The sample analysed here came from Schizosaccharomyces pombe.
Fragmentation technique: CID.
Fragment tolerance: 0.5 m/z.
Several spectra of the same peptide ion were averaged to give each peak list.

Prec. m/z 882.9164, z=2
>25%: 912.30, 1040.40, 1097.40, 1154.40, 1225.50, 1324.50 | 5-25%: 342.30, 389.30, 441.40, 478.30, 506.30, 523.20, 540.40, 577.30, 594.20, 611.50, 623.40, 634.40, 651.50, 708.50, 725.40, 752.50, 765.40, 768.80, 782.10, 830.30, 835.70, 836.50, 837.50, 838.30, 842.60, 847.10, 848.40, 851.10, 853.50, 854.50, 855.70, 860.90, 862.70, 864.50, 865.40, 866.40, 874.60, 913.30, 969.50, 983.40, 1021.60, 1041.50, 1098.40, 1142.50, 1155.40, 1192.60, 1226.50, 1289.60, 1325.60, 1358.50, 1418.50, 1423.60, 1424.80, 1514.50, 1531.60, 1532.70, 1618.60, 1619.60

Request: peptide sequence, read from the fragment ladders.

The neutral mass calculated from the precursor m/z 882.9164 and charge 2+ is 1763.818 Da.

y-ion ladder, read starting at the C-terminus, from H2O plus a proton (19.018):
y 623.40: +604.38 = an unread stretch
y 912.30: +288.90 = a gap, perhaps C + W
y 983.40: +71.10 = A
y 1040.40: +57.00 = G
y 1097.40: +57.00 = G
y 1154.40: +57.00 = G
y 1225.50: +71.10 = A
y 1324.50: +99.00 = V
y 1423.60: +99.10 = V
Interval from the last y ion to the full peptide (MH+): 341.23 = an unread stretch

In the b series, reading runs from the N-terminus and begins at a proton (1.007):
b 342.30: +341.29 = an unread stretch
b 725.40: +383.10 = an unread stretch
b 853.50: +128.10 = a gap, perhaps K/Q, or A + G
b 1142.50: +289.00 = a gap, perhaps C + W
b 1289.60: +147.10 = possibly F, or M(+15.99)
b 1418.50: +128.90 = E
b 1531.60: +113.10 = L/I
b 1618.60: +87.00 = S
Interval from the last b ion to the full peptide (MH+ less H2O): 128.21 = K/Q

These steps get as far as <341.29>VVAGGGA<289.00><147.10>ELS(K/Q), leaving the gaps open. Mass does not tell L from I, so L stands for either.

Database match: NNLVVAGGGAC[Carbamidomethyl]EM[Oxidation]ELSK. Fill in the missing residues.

NNL accounts for the 341.29 gap (calc. 341.170).
C[Carbamidomethyl]E accounts for the 289.00 gap (calc. 289.073).
M[Oxidation] accounts for the 147.10 gap (calc. 147.035).
Its calculated mass is 1763.818 Da, and the precursor gives 1763.818.

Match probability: 99%
Annotated peaks: 623.40 [y5], 912.30 [y7], 983.40 [y8], 1040.40 [y9], 1097.40 [y10], 1154.40 [y11], 1225.50 [y12], 1324.50 [y13], 1423.60 [y14], 768.80 [y15++], 342.30 [b3], 725.40 [b8], 853.50 [b10], 1142.50 [b12], 1289.60 [b13], 1418.50 [b14], 1531.60 [b15], 1618.60 [b16], 523.20 [b5-NH3], 594.20 [b6-NH3], 765.40 [b9-NH3], 1514.50 [b15-NH3], 540.40 [b5 or y10-H2O++], 854.50 [b10 isotope], 913.30 [y7 isotope], 1041.50 [y9 isotope], 1098.40 [y10 isotope], 1155.40 [y11 isotope], 1226.50 [y12 isotope], 1325.60 [y13 isotope], 1532.70 [b15 isotope], 1619.60 [b16 isotope]